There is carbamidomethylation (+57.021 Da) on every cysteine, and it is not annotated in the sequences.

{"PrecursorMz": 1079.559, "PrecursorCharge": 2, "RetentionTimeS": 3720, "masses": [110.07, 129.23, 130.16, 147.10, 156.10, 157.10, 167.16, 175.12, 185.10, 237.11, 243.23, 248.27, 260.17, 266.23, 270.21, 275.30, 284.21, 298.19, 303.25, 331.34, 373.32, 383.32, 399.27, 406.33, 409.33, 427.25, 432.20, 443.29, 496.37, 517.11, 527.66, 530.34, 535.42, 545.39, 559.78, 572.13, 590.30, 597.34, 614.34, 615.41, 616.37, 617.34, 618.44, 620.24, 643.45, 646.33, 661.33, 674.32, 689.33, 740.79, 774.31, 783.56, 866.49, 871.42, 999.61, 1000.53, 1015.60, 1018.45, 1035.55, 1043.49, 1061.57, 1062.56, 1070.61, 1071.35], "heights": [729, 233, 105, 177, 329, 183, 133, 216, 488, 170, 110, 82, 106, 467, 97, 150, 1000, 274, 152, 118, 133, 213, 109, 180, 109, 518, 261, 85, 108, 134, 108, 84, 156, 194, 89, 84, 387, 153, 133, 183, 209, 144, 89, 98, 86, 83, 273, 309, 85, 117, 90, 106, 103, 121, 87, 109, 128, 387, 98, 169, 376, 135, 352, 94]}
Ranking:
1. (ac)-AAIEYAITNDRDSVTLVHK (0.30)
2. (ac)-AALEYAITNDRDSVTLVHK (0.30)
3. (ac)-AAIEYAITNDRDSVTIVHK (0.30)
Neutral mass: 2157.103 Da
Fragment ions, assuming the first: 147.10 y(1), 284.21 y(2), 383.32 y(3), 496.37 y(4), 597.34 y(5), 783.56 y(7), 866.49 y(15)^2, 185.10 b(2), 298.19 b(3), 427.25 b(4), 590.30 b(5), 661.33 b(6), 774.31 b(7), 266.23 y(2)-H2O, 167.16 b(2)-H2O, 270.21 a(3), 399.27 a(4), 1070.61 parent-H2O^2, 110.07 immonium H

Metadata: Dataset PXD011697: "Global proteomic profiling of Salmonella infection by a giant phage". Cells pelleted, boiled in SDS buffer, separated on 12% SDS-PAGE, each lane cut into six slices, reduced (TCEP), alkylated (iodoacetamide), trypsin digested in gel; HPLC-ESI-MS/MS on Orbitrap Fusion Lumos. Recorded for this sample: organism: Salmonella enterica serovar Typhimurium; material: cells; medium: M9CA medium with glucose. The proteins were cleaved with trypsin. Instrument = Orbitrap Fusion Lumos. MS2 resolution: low (0.5 m/z tolerance).